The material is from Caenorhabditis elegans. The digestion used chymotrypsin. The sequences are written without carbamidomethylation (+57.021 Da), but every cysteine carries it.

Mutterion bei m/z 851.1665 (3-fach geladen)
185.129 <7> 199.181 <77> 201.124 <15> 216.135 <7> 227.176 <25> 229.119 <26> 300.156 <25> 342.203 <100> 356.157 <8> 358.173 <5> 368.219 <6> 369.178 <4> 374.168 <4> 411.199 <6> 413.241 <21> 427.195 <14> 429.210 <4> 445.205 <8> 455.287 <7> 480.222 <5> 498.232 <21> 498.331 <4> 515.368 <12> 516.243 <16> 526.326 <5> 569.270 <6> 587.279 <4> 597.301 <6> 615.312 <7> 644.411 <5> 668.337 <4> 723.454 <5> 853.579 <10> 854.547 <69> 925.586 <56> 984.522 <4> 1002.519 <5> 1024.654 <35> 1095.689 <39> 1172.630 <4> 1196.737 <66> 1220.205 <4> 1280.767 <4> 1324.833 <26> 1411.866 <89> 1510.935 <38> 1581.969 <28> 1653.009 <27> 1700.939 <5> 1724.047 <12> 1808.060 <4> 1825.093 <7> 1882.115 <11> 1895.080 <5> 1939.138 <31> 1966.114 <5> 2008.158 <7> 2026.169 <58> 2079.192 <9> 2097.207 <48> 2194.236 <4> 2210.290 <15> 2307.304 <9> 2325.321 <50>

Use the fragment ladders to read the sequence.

From precursor m/z 851.1665 and charge 3+, the neutral mass comes to 2550.478 Da.

Stepping through the y ions from the C-terminus, beginning from water plus a proton (19.018):
y? 515.368: +496.350 = a gap of unknown composition
y? 644.411: +129.043 = E
y? 854.547: +210.136 = a gap consistent with L/I + P
y? 925.586: +71.039 = A
y? 1024.654: +99.068 = V
y? 1095.689: +71.035 = A
y? 1196.737: +101.048 = T
y? 1324.833: +128.096 = K
y? 1411.866: +87.033 = S
y? 1510.935: +99.069 = V
y? 1581.969: +71.034 = A
y? 1653.009: +71.040 = A
y? 1724.047: +71.038 = A
y? 1825.093: +101.046 = T
y? 1882.115: +57.022 = G
y? 1939.138: +57.023 = G
y? 2026.169: +87.031 = S
y? 2097.207: +71.038 = A
y? 2210.290: +113.083 = L/I
y? 2325.321: +115.031 = D
What is left from the last y ion to MH+: 226.16 = maybe L/I + L/I

b series from the N-terminal end, starting value H+ (1.007):
b2 227.176: +226.169 = maybe L/I + L/I
b3 342.203: +115.027 = D
b4 455.287: +113.084 = L/I
b5 526.326: +71.039 = A

From these steps alone: [gap 226.169]DLASGGTAAAVSKTAVA[gap 210.136]E[gap 496.350]. Leu and Ile weigh the same, so both are written L.

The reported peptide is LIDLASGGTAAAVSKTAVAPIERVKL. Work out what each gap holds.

226.169 Da is LI, whose residues add up to 226.168.
210.136 Da is PI, whose residues add up to 210.137.
496.350 Da is RVKL, whose residues add up to 496.349.
The peptide's calculated mass is 2550.474 Da.

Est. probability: 99%
Labelled peaks:
  515.368 y4
  644.411 y5
  854.547 y7
  925.586 y8
  1024.654 y9
  1095.689 y10
  1196.737 y11
  1324.833 y12
  1411.866 y13
  1510.935 y14
  1581.969 y15
  1653.009 y16
  1724.047 y17
  1825.093 y18
  1882.115 y19
  1939.138 y20
  2026.169 y21
  2097.207 y22
  2210.290 y23
  2325.321 y24
  227.176 b2
  342.203 b3
  455.287 b4
  526.326 b5
  1808.060 y18-NH3
  2008.158 y21-H2O
  2079.192 y22-H2O
  2307.304 y24-H2O
  199.181 a2
  498.331 a5
  185.129 internal LA
  201.124 internal ID-CO
  216.135 internal SK
  229.119 internal ID
  300.156 internal DLA
  413.241 internal IDLA
  723.454 internal PIERVK